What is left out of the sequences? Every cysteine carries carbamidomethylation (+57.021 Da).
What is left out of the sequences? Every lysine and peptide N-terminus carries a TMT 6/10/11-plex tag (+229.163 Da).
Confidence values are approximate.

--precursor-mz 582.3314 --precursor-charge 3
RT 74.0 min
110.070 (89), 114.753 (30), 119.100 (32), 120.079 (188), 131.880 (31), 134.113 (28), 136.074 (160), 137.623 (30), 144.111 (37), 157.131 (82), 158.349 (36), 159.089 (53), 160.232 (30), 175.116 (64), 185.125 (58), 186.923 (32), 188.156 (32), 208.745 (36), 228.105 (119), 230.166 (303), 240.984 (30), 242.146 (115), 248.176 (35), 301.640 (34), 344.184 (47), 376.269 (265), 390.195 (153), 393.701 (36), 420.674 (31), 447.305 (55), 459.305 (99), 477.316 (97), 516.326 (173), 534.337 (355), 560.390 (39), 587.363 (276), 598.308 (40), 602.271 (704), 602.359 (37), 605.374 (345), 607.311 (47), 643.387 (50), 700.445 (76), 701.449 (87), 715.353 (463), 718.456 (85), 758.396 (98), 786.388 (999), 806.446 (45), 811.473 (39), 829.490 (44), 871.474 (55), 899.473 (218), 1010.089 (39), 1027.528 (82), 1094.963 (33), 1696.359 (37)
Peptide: CPDIAIQLAGTK (confidence 0.99)
Modified residues: only the fixed ones | Formula: C71[13C]8H135N17[15N]2O22S | Backbone bonds with an ion: 10 of 11 | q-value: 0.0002
Annotated peaks: 376.269 (y1), 477.316 (y2), 534.337 (y3), 605.374 (y4), 718.456 (y5), 390.195 (b1), 602.271 (b3), 715.353 (b4), 786.388 (b5), 899.473 (b6), 1027.528 (b7), 459.305 (y2-H2O), 516.326 (y3-H2O), 587.363 (y4-H2O), 700.445 (y5-H2O), 829.490 (y6-NH3), 758.396 (a5), 871.474 (a6), 157.131 (int(IA-CO)), 185.125 (int(IA)), 242.146 (int(IQ)), 230.166 (tag ion)

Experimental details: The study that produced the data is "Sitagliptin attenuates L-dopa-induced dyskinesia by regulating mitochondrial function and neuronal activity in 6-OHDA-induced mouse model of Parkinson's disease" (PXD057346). The specimen is from Mus musculus. Recorded for this sample: run type: fraction series; material: striatum; mixed conditions: vehicle + L-dopa and sitagliptin + L-dopa; fraction: fraction 09. Peptides were generated by digestion with trypsin. MS2 spectra: HCD, acquired on Orbitrap Exploris 240.